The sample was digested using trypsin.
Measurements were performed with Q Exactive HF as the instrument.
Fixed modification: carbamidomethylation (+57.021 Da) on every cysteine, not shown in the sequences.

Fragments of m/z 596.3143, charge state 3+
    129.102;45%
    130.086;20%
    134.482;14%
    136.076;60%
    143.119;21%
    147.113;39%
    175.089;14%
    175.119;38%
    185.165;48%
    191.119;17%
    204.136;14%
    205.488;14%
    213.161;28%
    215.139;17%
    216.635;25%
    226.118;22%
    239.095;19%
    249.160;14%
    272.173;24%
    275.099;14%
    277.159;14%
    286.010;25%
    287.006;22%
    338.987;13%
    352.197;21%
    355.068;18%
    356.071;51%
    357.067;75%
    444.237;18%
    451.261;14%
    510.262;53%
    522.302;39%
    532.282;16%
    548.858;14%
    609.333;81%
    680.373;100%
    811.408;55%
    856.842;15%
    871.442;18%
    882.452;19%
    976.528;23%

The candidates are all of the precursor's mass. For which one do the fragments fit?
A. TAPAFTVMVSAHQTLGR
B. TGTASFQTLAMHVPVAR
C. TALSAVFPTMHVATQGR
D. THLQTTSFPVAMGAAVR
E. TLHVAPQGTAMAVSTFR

The answer is E, TLHVAPQGTAMAVSTFR.

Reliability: 0.99
Fragment assignments: 175.12 is y1; 215.14 is b2; 352.20 is b3; 444.24 is b9-H2O++; 451.26 is b4; 510.26 is y4; 522.30 is b5; 609.33 is y5; 680.37 is y6; 811.41 is y7; 882.45 is y8; 976.53 is b10